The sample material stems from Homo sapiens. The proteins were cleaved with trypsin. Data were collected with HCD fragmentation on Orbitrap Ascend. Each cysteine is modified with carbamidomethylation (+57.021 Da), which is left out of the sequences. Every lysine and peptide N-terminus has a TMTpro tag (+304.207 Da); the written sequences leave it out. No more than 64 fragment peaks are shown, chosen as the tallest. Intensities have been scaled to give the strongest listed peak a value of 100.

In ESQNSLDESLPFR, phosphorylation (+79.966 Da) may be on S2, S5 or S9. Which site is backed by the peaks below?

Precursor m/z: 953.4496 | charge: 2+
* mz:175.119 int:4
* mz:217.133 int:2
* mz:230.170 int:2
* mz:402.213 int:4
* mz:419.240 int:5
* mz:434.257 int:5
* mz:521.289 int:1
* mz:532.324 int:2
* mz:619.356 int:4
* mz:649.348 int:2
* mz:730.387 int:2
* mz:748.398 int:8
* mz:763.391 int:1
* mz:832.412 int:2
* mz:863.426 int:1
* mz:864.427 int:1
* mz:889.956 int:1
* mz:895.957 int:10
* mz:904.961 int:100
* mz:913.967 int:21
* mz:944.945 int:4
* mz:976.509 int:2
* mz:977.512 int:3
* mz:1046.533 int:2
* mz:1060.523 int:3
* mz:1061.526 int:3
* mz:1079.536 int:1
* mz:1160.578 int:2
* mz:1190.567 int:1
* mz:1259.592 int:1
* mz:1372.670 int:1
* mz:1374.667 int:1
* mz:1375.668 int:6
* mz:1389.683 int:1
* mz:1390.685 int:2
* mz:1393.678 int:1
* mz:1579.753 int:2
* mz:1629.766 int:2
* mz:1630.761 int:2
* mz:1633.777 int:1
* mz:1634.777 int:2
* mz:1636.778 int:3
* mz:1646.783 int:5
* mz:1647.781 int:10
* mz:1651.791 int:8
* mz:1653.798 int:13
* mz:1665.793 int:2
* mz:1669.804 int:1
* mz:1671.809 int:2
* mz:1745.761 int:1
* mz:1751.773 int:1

Ion(s) b2 at 521.289, b3 at 649.348 and b4 at 763.391: match for S5, no match for S2. S5 fits y5 at 619.356, y6 at 748.398 and y8 at 976.509; the alternative, S9, fails to. The site is S5, that is, ESQNS[Phospho]LDESLPFR.

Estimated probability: 99%
Peak labels:
* 748.40 = y6
* 434.26 = b1
* 419.24 = y3
* 402.21 = y3-NH3
* 175.12 = y1
* 619.36 = y5
* 1061.53 = b7-H3PO4 isotope
* 1060.52 = b7-H3PO4
* 832.41 = b5-H3PO4
* 976.51 = y8
* 649.35 = b3
* 532.32 = y4
* 730.39 = y6-H2O
* 763.39 = b4
* 864.43 = y7 isotope
* 521.29 = b2
* 1374.67 = y12-H3PO4
* 863.43 = y7
* 1389.68 = b10-H3PO4